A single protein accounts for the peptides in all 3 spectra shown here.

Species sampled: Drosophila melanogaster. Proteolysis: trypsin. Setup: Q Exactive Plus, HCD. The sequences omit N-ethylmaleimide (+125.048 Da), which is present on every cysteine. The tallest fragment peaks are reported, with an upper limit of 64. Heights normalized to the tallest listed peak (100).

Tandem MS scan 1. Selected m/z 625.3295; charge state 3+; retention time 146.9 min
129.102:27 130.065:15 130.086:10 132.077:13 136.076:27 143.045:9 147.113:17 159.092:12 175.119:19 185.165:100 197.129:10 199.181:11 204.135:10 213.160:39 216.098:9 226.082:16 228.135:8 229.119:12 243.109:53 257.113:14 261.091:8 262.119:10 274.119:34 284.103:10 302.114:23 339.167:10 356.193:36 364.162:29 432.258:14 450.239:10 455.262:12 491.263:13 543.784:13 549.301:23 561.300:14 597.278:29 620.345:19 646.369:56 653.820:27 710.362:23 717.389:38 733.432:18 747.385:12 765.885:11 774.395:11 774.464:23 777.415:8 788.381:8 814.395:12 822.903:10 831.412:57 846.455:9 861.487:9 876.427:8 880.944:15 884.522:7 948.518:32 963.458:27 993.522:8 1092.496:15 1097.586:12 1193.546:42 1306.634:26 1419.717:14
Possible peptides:
#1 IVNQLLTEMDGVEERK (prob. 99%)
Labelled peaks:
ion	m/z
y1	147.113
y3	432.258
y4	561.300
y6	717.389
y8	963.458
y9	1092.496
y10	1193.546
y10++	597.278
y11	1306.634
y11++	653.820
y12	1419.717
y12++	710.362
y13++	774.395
y14++	831.412
y15++	880.944
b2	213.160
b4	455.262
y1-H2O	129.102
y1-NH3	130.086
y13-NH3++	765.885
y14-NH3++	822.903
a2	185.165
int. VE	229.119
int. NQ	243.109
int. EM	261.091
int. NQL	356.193
Likely co-fragmented peptide: DWSQLAVM[+15.9949]VGK [z=2] - y2 204.135, b2 302.114, y4 450.239, y6 620.345, y7 733.432, y8 861.487, y9 948.518

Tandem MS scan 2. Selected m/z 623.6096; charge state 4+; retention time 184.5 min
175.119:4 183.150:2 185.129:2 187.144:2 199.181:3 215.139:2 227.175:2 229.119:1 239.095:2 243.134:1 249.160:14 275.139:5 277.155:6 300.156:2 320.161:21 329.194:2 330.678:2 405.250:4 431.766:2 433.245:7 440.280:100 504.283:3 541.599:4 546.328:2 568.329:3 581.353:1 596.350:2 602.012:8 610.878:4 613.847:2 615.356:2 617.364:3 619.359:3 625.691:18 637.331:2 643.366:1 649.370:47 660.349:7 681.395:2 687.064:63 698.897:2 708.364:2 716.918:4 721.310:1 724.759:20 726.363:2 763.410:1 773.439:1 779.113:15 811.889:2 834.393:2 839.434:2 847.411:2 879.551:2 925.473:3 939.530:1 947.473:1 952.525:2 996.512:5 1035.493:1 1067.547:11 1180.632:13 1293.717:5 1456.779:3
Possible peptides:
#1 GVYILAATNRPDIIDPAILRPGR (prob. 99%)
Labelled peaks:
ion	m/z
y1	175.119
y3	329.194
y8	879.551
y8++	440.280
y11++	610.878
y13++	716.918
y15+++	568.329
y16+++	602.012
y17+++	625.691
y18+++	649.370
y19+++	687.064
y20+++	724.759
y21+++	779.113
b3	320.161
b4	433.245
b5	546.328
b6	617.364
y5-NH3	581.353
y8-NH3++	431.766
a4	405.250
precursor-NH3++++	619.359
int. LA	185.129
int. IL-CO	199.181
int. IL	227.175
int. DI	229.119
int. YI-CO	249.160
int. YI	277.155

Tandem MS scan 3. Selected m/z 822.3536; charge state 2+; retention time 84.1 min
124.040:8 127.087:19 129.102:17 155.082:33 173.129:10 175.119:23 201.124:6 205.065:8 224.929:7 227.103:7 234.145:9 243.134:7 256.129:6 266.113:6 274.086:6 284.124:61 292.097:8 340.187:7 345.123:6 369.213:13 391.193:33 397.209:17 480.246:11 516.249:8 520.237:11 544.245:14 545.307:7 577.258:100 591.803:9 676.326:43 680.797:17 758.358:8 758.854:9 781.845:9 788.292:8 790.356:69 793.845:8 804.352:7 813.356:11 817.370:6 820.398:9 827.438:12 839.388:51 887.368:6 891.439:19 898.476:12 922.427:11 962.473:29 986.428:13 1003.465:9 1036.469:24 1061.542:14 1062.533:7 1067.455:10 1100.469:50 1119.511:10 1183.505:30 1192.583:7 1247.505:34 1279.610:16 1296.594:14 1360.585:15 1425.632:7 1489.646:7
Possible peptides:
#1 GPELM[+15.9949]NM[+15.9949]YVGESER (prob. 99%)
Labelled peaks:
ion	m/z
y1	175.119
y3	391.193
y4	520.237
y5	577.258
y6	676.326
y7	839.388
y8	986.428
y9	1100.469
y10	1247.505
y11	1360.585
y11++	680.797
y13++	793.845
b2	155.082
b3	284.124
b4	397.209
b5	544.245
b9	1067.455
y8-CH4SO	922.427
y9-CH4SO	1036.469
y10-CH4SO	1183.505
y11-CH4SO	1296.594
y12-CH4SO	1425.632
b3-H2O	266.113
b5-CH4SO	480.246
b7-NH3	788.292
a2	127.087
a3	256.129
a4	369.213
a5	516.249
precursor-CH4SO++	790.356
precursor-H2O++	813.356
int. PE	227.103
int. EL	243.134
int. PEL	340.187

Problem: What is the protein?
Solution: Smallminded, isoform A (smid, Q9VS62).

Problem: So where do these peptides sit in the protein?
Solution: GPELMNMYVGESER (729-742), IVNQLLTEMDGVEERK (784-799), GVYILAATNRPDIIDPAILRPGR (800-822).

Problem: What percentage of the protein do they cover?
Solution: The protein has 944 residues and they cover 53 of them (6%).